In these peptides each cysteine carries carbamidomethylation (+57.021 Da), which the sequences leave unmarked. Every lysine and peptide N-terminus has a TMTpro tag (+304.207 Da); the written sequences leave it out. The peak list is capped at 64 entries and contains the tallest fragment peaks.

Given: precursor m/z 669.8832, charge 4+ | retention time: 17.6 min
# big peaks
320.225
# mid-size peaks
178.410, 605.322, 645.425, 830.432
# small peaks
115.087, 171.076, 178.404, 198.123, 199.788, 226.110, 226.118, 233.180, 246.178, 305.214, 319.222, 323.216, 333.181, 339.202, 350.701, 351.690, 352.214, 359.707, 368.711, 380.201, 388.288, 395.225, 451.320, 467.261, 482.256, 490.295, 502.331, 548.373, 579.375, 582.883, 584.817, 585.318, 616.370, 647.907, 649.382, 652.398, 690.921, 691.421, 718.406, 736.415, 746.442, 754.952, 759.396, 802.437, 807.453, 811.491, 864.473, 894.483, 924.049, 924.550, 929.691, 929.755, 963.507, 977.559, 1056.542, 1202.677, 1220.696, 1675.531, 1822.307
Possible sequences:
  GQDPGAPQLQSESKPPK - 99%
Mods: only the fixed ones
Calculated monoisotopic mass: 2675.5064 Da
Intensity explained: 41%
Cleavages seen: 11 of 16
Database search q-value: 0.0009
Observed mass: 2675.504 Da
Assignments: y1 at 451.320, y2 at 548.373, y3 at 645.425, y3 2+ at 323.216, y5 2+ at 582.883, y7 2+ at 690.921, y8 2+ at 754.952, y9 2+ at 811.491, y11 2+ at 924.049, y11 3+ at 616.370, b2 at 490.295, b3 at 605.322, b5 at 759.396, b6 at 830.432, y8-NH3 2+ at 746.442, a6 at 802.437, internal PGA at 226.118, internal PQL at 339.202, internal PQLQ at 467.261, internal ESK at 649.382, internal SESK at 736.415, whole tag at 305.214, y7 2+ M+1 at 691.421, y11 2+ M+1 at 924.550

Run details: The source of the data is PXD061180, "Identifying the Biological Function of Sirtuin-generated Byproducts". Species sampled: Homo sapiens. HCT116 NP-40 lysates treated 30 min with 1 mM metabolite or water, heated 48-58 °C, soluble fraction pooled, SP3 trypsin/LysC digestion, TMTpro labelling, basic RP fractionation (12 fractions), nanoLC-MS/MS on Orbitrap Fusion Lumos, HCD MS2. The sample: strain: HCT116; material: cell lysate; extract: soluble fraction after 48-58 °C heat gradient; multiplexed treatments: water control, O-acetyl-ADP-ribose, ADP-ribose, nicotinamide, NAD, AMP (1 mM each). Protease used: trypsin. Precursors were fragmented using HCD; instrument: Orbitrap Fusion Lumos.